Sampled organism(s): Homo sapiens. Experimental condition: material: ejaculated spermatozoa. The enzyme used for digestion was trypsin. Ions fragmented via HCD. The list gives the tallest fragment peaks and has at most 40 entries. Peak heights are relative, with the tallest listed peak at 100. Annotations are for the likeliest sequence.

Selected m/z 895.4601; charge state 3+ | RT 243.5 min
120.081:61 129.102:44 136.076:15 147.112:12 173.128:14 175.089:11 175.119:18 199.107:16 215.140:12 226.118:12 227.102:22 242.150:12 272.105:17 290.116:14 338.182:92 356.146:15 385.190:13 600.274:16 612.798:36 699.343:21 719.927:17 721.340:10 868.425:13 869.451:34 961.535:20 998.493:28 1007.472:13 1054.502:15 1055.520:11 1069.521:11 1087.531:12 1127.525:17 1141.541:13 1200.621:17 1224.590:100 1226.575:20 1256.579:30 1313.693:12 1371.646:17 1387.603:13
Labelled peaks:
m/z 175.119: y1
m/z 338.182: y2
m/z 600.274: y4
m/z 699.343: y5
m/z 869.451: y7
m/z 998.493: y8
m/z 1127.525: y9
m/z 1224.590: y10
m/z 612.798: y10++
m/z 1371.646: y11
m/z 1087.531: b9
m/z 1200.621: b10
m/z 1313.693: b11
m/z 1069.521: b9-H2O
m/z 199.107: int(PE-CO)
m/z 215.140: int(LT)
m/z 227.102: int(PE)
m/z 242.150: int(QL)
m/z 356.146: int(PEE)
m/z 120.081: imm(F)
m/z 136.076: imm(Y)
Candidate: LKMENEQLTLLFPEEGLVFDYR, probability 99%
Modified residues: none
Mass error: +0.6 ppm
Bonds covered: 11 of 21
From protein: Dynein axonemal heavy chain 1 (DNAH1, Q9P2D7)
Residues: 2133-2154
Taxon: Homo sapiens
Residues whose order the peaks leave open: L1-T9, G16-L17, F19-D20